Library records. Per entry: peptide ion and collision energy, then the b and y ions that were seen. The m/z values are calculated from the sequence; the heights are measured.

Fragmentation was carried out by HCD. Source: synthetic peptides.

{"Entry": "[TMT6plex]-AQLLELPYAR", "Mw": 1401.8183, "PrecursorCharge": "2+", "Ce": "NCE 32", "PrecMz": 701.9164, "msms": [[175.119, 450, "y1"], [246.156, 40, "y2"], [301.207, 400, "b1"], [409.219, 10, "y3"], [429.266, 340, "b2"], [506.272, 230, "y4"], [542.350, 300, "b3"], [619.356, 609, "y5"], [655.434, 270, "b4"], [748.399, 170, "y6"], [784.477, 999, "b5"], [861.483, 260, "y7"], [897.561, 739, "b6"], [974.567, 240, "y8"], [1102.625, 340, "y9"], [1157.677, 110, "b8"], [1228.714, 140, "b9"]]}

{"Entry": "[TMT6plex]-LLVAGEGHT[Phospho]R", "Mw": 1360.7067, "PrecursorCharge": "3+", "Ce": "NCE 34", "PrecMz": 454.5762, "msms": [[175.119, 140, "y1"], [247.100, 50, "y3++"], [275.610, 70, "y4++"], [343.254, 320, "b1"], [368.642, 50, "y6++"], [456.338, 999, "b2"], [550.213, 70, "y4"], [555.407, 659, "b3"], [626.444, 160, "b4"], [683.465, 180, "b5"], [736.277, 70, "y6"], [807.315, 40, "y7"], [812.508, 30, "b6"], [869.529, 30, "b7"]]}

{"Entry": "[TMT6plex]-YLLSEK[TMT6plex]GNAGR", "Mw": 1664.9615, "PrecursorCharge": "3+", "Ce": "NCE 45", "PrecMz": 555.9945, "msms": [[175.119, 999, "y1"], [232.140, 130, "y2"], [303.178, 140, "y3"], [393.234, 769, "b1"], [416.254, 130, "y6++"], [474.242, 190, "y5"], [506.318, 609, "b2"], [524.291, 100, "y8++"], [580.833, 100, "y9++"], [596.871, 70, "b6++"], [619.402, 290, "b3"], [637.375, 130, "y10++"], [682.403, 120, "b8++"], [706.434, 210, "b4"], [746.432, 70, "b10++"], [835.476, 130, "b5"], [1047.574, 110, "y8"], [1160.658, 130, "y9"]]}

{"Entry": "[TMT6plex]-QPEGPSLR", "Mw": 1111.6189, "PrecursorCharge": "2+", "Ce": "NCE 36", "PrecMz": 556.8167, "msms": [[175.119, 350, "y1"], [288.203, 30, "y2"], [358.229, 819, "b1"], [378.206, 20, "y7++"], [472.288, 40, "y4"], [529.309, 480, "y5"], [584.324, 260, "b3"], [641.346, 250, "b4"], [658.352, 40, "y6"], [755.405, 999, "y7"], [825.430, 180, "b6"], [938.514, 90, "b7"]]}

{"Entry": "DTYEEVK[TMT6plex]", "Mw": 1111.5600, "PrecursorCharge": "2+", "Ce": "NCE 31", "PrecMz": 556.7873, "msms": [[217.082, 140, "b2"], [376.276, 959, "y1"], [380.145, 40, "b3"], [475.344, 939, "y2"], [509.188, 50, "b4"], [604.387, 999, "y3"], [638.230, 50, "b5"], [733.429, 729, "y4"], [896.493, 230, "y5"]]}

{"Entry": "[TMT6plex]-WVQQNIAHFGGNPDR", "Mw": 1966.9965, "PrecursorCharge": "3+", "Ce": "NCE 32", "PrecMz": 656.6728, "msms": [[175.119, 470, "y1"], [387.199, 70, "y3"], [416.250, 110, "b1"], [450.210, 509, "y8++"], [485.728, 130, "y9++"], [501.242, 20, "y4"], [515.318, 370, "b2"], [542.270, 40, "y10++"], [558.263, 80, "y5"], [599.292, 30, "y11++"], [603.833, 350, "b8++"], [615.284, 789, "y6"], [643.377, 470, "b3"], [677.367, 110, "b9++"], [705.878, 80, "b10++"], [727.350, 30, "y13++"], [734.388, 40, "b11++"], [762.353, 999, "y7"], [771.435, 270, "b4"], [776.884, 40, "y14++"], [791.410, 130, "b12++"], [839.936, 20, "b13++"], [885.478, 669, "b5"], [897.450, 200, "b14++"], [899.412, 679, "y8"], [970.449, 500, "y9"], [998.562, 250, "b6"], [1069.599, 569, "b7"], [1083.533, 70, "y10"], [1197.576, 50, "y11"], [1206.658, 10, "b8"], [1325.635, 10, "y12"]]}